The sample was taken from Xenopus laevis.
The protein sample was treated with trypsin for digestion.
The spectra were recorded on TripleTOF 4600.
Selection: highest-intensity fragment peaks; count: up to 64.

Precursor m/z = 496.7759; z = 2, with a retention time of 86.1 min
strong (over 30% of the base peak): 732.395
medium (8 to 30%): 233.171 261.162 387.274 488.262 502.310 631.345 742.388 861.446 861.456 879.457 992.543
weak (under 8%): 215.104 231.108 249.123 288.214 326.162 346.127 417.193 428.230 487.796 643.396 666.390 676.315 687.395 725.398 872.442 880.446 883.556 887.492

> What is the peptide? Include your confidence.
LFTEDVIR (prob. 0.95)

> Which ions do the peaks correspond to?
  732.395 y6
  387.274 y3
  879.457 y7
  861.446 y7-H2O
  261.162 b2
  631.345 y5
  488.262 p-NH3(2+)
  992.543 p
  215.104 internal DV
  249.123 internal FT
  346.127 internal TED

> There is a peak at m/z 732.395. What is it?
m/z 732.395 is identified as y6, representing the last 6 residues (TEDVIR), charge 1+.

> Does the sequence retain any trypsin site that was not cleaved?
It has none.

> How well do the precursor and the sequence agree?
That is an error of +3.4 ppm, since the calculated m/z is 496.7742.